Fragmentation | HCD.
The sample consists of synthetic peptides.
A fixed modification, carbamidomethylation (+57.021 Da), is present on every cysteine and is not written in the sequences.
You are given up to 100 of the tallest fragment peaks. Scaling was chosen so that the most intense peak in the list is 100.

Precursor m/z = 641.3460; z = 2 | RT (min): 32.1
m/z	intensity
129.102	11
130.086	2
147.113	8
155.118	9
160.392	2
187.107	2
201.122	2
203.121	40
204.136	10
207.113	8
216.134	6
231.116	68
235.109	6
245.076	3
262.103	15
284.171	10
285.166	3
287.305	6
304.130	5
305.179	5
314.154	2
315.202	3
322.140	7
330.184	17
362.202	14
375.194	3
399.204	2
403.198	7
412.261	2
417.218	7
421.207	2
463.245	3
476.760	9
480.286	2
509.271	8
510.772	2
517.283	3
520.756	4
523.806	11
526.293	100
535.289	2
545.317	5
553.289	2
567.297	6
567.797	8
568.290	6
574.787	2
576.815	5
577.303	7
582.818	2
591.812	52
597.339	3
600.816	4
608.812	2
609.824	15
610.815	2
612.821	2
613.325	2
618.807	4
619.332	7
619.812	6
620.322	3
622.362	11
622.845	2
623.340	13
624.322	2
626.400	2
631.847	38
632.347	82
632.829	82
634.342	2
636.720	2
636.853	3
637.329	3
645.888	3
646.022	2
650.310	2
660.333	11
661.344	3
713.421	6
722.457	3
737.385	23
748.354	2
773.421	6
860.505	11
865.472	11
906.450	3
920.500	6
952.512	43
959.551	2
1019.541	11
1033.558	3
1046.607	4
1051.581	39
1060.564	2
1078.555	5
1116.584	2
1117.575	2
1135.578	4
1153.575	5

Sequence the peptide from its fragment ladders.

Precursor (2+) at m/z 641.3460: neutral mass 1280.677 Da.

Beginning at water plus a proton (19.018), read the y ions from the C-terminus:
y1 147.113: +128.095 = K
y2 204.136: +57.023 = G
y3 305.179: +101.043 = T
y4 362.202: +57.023 = G
y5 509.271: +147.069 = F
y6 622.362: +113.091 = L/I
y7 737.385: +115.023 = D
y8 865.472: +128.087 = K
y9 952.512: +87.040 = S
y10 1051.581: +99.069 = V
What is left from the last y ion to MH+: 230.10 = a gap that could be E + T, or M + V

Series: b; read from: N-terminus; start: a proton (1.007):
b2 231.116: +230.109 = a gap that could be E + T, or M + V
b3 330.184: +99.068 = V
b4 417.218: +87.034 = S
b5 545.317: +128.099 = K
b6 660.333: +115.016 = D
b7 773.421: +113.088 = L/I
b8 920.500: +147.079 = F
b10 1078.555: +158.055 = a gap that could be A + S, or G + T
b11 1135.578: +57.023 = G
Going from the last b ion to the whole peptide (MH+ minus water): 128.10 = K

Together the steps give [230.109 Da]VSKDLFGTGK, with each open stretch written as its mass. Mass does not tell L from I, so L stands for either.

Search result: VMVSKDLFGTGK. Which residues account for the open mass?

230.109 = VM (calculated 230.109)
Total: 1280.680 Da calculated, 1280.677 Da from the precursor.

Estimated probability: 99%
Fragment assignments:
ion	m/z
y10²⁺	526.293
precursor-NH3²⁺	632.829
precursor-H2O²⁺	632.347
b2	231.116
y11²⁺	591.812
y9	952.512
a2	203.121
y10	1051.581
y7	737.385
b3	330.184
y4	362.202
y6	622.362
b6	660.333
y1-H2O	129.102
y8	865.472
y2	204.136
y9²⁺	476.760
y1	147.113
y5	509.271
b4	417.218
b7	773.421
int(SK)	216.134
b8	920.500
b11²⁺	568.290
b5	545.317
b10	1078.555
y3	305.179
b11	1135.578
y10-H2O²⁺	517.283
int(VSK)	315.202
y10-H2O	1033.558
b4-H2O	399.204
b11-H2O	1117.575
b10-H2O	1060.564
y1-NH3	130.086
y11-H2O²⁺	582.818
y2-NH3	187.107